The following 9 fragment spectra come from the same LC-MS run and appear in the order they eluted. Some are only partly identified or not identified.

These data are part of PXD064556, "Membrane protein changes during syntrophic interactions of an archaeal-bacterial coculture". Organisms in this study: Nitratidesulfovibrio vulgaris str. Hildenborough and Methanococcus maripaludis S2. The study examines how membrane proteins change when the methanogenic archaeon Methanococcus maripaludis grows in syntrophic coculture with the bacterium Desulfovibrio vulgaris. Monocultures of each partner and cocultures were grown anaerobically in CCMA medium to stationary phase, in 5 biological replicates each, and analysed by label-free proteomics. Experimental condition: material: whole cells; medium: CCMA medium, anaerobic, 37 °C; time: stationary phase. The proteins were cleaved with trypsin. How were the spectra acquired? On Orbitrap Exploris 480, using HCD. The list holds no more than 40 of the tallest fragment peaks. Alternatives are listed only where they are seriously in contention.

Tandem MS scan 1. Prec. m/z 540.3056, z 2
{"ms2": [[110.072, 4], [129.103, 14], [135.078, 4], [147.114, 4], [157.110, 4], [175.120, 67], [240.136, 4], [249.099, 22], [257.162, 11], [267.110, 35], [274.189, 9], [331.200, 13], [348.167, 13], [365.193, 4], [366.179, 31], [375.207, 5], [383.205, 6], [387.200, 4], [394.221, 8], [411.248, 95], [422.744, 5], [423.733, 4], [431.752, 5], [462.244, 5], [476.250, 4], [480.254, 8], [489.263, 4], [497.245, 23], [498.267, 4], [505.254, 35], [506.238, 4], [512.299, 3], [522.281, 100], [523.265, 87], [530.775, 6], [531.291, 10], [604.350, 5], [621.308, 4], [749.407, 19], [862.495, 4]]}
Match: RTEPHKPSK
ID confidence: 85%
Competing matches: something unlisted, 15%
Chemical formula: C46H78N16O14; Bond coverage: 6 of 8; Neutral mass: 1078.597 Da
Assigned peaks: 110.072 imm. H | 129.103 y1-18 | 147.114 y1 | 331.200 y3 | 375.207 b6^2 | 387.200 b3 | 423.733 b7^2 | 462.244 y8^2 | 531.291 parent-18^2 | 621.308 b5 | 749.407 b6

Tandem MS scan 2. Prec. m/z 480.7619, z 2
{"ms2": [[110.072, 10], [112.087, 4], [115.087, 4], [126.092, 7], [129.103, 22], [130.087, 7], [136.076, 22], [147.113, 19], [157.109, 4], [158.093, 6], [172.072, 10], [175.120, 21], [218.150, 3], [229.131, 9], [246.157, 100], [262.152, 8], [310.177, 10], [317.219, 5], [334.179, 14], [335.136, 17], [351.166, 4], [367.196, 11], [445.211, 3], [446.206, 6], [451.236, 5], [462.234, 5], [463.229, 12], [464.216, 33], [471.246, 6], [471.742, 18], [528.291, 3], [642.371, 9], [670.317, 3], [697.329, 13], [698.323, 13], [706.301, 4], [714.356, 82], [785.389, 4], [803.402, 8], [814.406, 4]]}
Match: KAAESANAAK
ID confidence: 50%
Competing matches: RGTVNADAR as its M+1 isotope, 25%; something unlisted, 25%
The evidence is split between these peptides.
Neutral mass: 959.509 Da
Assigned peaks (first sequence): 129.103 y1-18 | 130.087 y1-17 | 147.113 y1 | 218.150 y2 | 814.406 b9

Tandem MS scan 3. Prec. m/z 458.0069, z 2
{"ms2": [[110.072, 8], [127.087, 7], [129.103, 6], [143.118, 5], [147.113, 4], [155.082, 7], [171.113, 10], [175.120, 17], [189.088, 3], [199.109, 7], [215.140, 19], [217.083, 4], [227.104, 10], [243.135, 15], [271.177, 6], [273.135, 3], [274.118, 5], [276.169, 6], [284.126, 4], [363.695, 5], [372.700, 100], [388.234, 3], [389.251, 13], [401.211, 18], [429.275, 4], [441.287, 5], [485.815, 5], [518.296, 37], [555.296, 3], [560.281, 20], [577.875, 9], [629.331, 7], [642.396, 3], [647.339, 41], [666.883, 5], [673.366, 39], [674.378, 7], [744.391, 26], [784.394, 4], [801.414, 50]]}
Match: unassigned
Neutral mass: 913.999 Da
Several fragments fit a peptide of similar m/z: LGPEEITR/2 at m/z 457.75, with 171.113 b2 | 175.120 y1 | 276.169 y2 | 389.251 y3 | 518.296 y4 | 647.339 y5 | 744.391 y6 | 801.414 y7

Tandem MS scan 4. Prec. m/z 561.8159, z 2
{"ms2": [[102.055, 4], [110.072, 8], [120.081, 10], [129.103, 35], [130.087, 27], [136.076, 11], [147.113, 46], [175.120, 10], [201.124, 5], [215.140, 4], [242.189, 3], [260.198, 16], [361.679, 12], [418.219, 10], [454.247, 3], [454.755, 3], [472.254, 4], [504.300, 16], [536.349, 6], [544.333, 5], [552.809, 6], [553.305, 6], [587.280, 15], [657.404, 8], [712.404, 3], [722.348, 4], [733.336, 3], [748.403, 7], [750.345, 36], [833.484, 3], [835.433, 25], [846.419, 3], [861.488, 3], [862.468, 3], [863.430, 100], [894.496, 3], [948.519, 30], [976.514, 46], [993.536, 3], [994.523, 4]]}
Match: DSIRDYLIK
ID confidence: 95%
Chemical formula: C50H83N13O16; Bond coverage: 6 of 8; Neutral mass: 1121.617 Da
Assigned peaks: 129.103 y1-18 | 130.087 y1-17 | 136.076 imm. Y | 147.113 y1 | 201.124 int(SI) | 242.189 y2-18 | 260.198 y2 | 454.247 b4-18 | 472.254 b4 | 504.300 y8^2 | 536.349 y4 | 552.809 parent-18^2 | 553.305 parent-17^2 | 587.280 b5 | 722.348 a6 | 750.345 b6 | 835.433 a7 | 863.430 b7 | 948.519 a8 | 976.514 b8

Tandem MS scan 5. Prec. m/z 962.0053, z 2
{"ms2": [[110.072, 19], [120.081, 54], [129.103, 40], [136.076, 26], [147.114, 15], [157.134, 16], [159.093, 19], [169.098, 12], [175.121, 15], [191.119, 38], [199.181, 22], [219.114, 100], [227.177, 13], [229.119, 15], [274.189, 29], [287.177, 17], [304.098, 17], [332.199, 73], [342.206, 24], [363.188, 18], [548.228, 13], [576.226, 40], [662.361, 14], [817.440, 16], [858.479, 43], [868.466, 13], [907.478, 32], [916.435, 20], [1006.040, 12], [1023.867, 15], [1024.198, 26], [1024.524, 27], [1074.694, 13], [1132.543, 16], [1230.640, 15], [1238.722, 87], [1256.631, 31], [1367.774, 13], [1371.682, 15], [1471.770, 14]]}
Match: unassigned
Neutral mass: 1921.996 Da

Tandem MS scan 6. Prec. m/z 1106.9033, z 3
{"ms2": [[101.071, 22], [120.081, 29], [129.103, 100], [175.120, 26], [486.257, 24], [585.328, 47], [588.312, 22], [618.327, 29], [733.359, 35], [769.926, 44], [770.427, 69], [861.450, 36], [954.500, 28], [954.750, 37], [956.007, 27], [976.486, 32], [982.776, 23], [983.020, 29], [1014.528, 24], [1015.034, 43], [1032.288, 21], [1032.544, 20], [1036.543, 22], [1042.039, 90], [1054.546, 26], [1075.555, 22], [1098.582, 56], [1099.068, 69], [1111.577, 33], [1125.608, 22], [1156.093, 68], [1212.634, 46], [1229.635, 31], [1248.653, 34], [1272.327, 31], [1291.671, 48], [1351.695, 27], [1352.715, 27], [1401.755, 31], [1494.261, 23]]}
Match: no peptide assigned
Neutral mass: 3317.688 Da

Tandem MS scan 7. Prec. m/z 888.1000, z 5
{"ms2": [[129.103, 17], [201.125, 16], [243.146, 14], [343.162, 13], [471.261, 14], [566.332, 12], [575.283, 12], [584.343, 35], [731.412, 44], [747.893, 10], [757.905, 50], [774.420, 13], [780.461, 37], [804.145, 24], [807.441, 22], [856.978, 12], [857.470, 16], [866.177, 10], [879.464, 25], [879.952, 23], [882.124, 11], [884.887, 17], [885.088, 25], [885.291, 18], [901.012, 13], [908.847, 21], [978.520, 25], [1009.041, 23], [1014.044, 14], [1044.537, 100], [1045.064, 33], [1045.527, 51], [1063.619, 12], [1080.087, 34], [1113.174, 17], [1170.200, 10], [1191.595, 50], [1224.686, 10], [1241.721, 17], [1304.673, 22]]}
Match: no reliable match
Neutral mass: 4435.464 Da

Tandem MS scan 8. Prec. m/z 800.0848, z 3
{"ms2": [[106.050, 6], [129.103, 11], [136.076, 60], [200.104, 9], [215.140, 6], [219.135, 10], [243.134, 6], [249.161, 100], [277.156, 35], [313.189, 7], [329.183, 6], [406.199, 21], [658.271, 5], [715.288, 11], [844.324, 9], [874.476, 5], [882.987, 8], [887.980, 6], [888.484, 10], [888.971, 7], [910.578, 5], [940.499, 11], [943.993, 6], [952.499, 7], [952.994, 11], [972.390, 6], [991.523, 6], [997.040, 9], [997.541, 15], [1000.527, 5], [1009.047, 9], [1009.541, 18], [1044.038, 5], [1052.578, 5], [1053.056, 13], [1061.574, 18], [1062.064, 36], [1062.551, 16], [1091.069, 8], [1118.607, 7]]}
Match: no reliable match
Neutral mass: 2397.233 Da

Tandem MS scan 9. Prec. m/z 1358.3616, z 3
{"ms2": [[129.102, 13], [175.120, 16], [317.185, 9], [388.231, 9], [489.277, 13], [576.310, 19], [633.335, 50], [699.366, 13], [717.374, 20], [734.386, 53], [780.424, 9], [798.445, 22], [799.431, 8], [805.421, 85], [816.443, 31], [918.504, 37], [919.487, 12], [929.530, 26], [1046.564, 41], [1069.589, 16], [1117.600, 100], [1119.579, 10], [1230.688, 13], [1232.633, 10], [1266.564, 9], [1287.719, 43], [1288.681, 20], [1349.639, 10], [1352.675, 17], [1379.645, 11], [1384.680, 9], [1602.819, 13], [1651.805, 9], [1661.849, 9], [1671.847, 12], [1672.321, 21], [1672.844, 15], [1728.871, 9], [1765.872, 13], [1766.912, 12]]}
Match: no reliable match
Neutral mass: 4072.063 Da